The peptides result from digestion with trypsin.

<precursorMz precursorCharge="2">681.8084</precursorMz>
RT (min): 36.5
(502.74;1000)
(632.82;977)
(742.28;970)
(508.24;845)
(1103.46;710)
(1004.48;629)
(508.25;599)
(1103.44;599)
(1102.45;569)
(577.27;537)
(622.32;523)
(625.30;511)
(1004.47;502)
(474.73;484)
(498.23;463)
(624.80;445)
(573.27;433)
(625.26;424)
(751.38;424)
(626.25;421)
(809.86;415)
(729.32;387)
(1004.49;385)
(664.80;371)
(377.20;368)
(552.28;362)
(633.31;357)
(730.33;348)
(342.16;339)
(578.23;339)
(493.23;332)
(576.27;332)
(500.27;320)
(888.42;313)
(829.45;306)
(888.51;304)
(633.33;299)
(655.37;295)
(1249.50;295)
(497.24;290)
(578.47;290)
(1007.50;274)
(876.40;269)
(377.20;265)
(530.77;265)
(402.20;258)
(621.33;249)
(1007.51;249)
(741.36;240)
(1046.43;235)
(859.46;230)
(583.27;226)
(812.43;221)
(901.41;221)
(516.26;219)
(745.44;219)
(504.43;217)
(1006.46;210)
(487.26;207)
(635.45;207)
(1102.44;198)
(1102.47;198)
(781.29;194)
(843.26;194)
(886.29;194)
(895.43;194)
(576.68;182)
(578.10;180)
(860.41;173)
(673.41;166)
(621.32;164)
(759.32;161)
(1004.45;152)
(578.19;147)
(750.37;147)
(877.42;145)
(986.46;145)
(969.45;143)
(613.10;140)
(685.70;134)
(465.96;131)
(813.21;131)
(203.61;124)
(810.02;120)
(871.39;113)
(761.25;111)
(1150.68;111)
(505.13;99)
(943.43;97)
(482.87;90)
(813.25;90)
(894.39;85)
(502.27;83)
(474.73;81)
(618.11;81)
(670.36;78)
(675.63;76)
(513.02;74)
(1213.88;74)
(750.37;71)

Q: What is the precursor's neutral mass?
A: Multiplying (m/z − 1.00728) by 2 gives a neutral mass of 1361.602 Da.

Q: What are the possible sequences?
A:
  LFGS(ph)QEIMTEK | very strong, 99%

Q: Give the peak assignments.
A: 377.20 = y3, 508.24 = y4, 621.33 = y5, 750.37 = y6, 1102.45 = y9, 1249.50 = y10, 625.26 = y10++, 742.28 = b6, 860.41 = y7-H2O, 1004.47 = y9-H3PO4, 502.74 = y9-H3PO4++, 576.27 = y10-H3PO4++, 888.42 = b8-H3PO4, 632.82 = parent-H3PO4++, 1103.46 = y9 isotope